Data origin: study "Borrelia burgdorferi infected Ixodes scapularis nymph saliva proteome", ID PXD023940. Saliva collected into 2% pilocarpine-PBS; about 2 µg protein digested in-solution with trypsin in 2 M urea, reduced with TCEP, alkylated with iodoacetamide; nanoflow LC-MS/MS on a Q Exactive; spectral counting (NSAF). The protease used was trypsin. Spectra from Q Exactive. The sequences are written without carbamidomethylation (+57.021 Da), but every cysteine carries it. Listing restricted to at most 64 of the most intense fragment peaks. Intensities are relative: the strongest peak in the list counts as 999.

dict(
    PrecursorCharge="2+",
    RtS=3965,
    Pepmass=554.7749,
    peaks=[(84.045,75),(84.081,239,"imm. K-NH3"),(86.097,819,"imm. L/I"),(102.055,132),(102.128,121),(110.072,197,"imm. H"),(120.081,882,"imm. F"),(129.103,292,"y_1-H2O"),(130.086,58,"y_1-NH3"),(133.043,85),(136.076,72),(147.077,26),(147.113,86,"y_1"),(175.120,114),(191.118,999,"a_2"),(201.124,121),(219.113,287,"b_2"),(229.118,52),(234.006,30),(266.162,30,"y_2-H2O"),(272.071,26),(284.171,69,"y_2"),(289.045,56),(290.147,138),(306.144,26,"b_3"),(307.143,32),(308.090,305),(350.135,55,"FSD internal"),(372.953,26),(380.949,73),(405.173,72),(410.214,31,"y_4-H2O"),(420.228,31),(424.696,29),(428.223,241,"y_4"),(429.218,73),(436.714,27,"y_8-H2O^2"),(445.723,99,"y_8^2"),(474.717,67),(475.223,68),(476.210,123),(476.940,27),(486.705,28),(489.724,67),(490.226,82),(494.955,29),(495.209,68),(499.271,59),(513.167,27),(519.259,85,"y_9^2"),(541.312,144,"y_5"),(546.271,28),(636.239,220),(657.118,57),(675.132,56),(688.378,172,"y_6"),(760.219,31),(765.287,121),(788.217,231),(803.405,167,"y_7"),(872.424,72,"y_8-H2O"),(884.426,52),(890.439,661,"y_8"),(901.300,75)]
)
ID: AFSDFLGSHK
Est. probability: 99%
Mods: none | Chemical formula: C51H73N13O15 | Monoisotopic mass: 1107.5349 Da | Share of listed intensity explained: 64% | Backbone bonds with an ion: 8 of 9 | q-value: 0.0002 | Protein: Glutathione S-transferase (8040897, B7QGH2) | Observed mass: 1107.535 Da | Order taken from the database: G7-S8